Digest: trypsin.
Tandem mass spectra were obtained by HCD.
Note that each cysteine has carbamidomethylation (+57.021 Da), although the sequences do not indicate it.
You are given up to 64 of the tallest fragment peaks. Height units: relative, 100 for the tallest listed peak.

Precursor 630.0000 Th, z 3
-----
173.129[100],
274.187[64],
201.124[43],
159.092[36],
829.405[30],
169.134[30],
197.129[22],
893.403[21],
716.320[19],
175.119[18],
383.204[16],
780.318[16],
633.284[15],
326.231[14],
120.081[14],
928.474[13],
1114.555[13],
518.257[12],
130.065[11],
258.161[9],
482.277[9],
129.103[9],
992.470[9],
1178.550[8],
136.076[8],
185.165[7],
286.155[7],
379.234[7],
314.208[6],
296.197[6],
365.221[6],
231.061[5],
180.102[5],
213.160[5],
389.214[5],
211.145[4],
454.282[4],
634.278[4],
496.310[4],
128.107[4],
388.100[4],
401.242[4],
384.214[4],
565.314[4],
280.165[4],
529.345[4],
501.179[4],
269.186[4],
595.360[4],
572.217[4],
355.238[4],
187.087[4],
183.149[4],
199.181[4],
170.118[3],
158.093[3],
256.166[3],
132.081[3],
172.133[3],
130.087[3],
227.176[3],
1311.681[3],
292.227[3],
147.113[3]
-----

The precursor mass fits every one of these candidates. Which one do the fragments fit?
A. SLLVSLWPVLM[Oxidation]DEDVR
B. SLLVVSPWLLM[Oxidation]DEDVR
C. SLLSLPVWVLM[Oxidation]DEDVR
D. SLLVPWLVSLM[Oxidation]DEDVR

Option C.

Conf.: 0.99
Matched peaks:
175.119  y1
274.187  y2
389.214  y3
518.257  y4
633.284  y5
780.318  y6
893.403  y7
992.470  y8
1178.550  y9
201.124  b2
314.208  b3
401.242  b4
158.093  y1-NH3
716.320  y6-CH4SO
829.405  y7-CH4SO
928.474  y8-CH4SO
1114.555  y9-CH4SO
296.197  b3-H2O
496.310  b5-H2O
173.129  a2
169.134  int(PV-CO)
183.149  int(LP-CO)
185.165  int(VL-CO)
197.129  int(PV)
199.181  int(LL-CO)
211.145  int(LP)
213.160  int(VL)
227.176  int(LL)
258.161  int(VW-CO)
286.155  int(VW)
482.277  int(PVWV)
595.360  int(PVWVL)
159.092  immonium W